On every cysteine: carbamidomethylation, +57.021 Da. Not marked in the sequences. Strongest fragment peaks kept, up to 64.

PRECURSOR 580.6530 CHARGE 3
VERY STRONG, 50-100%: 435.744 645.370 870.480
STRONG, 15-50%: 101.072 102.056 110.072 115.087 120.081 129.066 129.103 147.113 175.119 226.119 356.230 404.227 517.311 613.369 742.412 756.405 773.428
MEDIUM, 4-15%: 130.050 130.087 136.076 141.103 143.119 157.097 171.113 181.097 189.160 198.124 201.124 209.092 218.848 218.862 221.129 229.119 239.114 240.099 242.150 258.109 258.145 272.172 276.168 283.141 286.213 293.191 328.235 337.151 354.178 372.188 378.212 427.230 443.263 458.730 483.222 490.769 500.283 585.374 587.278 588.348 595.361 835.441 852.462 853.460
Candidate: K(+114.04)LSGLEQPQGALQTR
Assignment confidence: very strong
Other candidates: n/a
Molecular formula: C73H126N24O25
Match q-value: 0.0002
Residues the ladder does not order: K1-L2, Q7-P8
Fragment ions:
| m/z | ion |
|---|---|
| 101.072 | immonium Q |
| 102.056 | immonium E |
| 129.066 | int GA |
| 143.119 | int GL-CO |
| 171.113 | int GL |
| 175.119 | y1 |
| 198.124 | int QP-CO |
| 201.124 | int LS |
| 226.119 | int QP |
| 240.099 | int EQ-H2O |
| 242.150 | int LQ |
| 258.109 | int EQ |
| 258.145 | int LSG |
| 276.168 | y2 |
| 283.141 | int PQG |
| 328.235 | a2 |
| 354.178 | int QPQ |
| 356.230 | b2 |
| 378.212 | y7-H2O++ |
| 404.227 | y3 |
| 427.230 | b7-NH3++ |
| 443.263 | b3 |
| 483.222 | int EQPQ |
| 490.769 | y9-H2O++ |
| 500.283 | b4 |
| 517.311 | y4 |
| 585.374 | a5 |
| 588.348 | y5 |
| 595.361 | b5-H2O |
| 613.369 | b5 |
| 645.370 | y6 |
| 742.412 | b6 |
| 756.405 | y7-NH3 |
| 773.428 | y7 |
| 852.462 | b7-H2O |
| 853.460 | y8-NH3 |
| 870.480 | prec++ |

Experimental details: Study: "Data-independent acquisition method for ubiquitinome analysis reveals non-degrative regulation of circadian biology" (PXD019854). The sample was taken from Homo sapiens. Sample conditions: strain: U2OS; material: cells; treatment: MG132 (proteasome inhibitor); dose: 10 µM; time: 4 h; medium: DMEM with 10% fetal bovine serum; extract: diGly (K-ε-GG) antibody enrichment; fraction: pool P1. Digested with trypsin. The mass spectrometer used was Q Exactive, with HCD as the fragmentation method.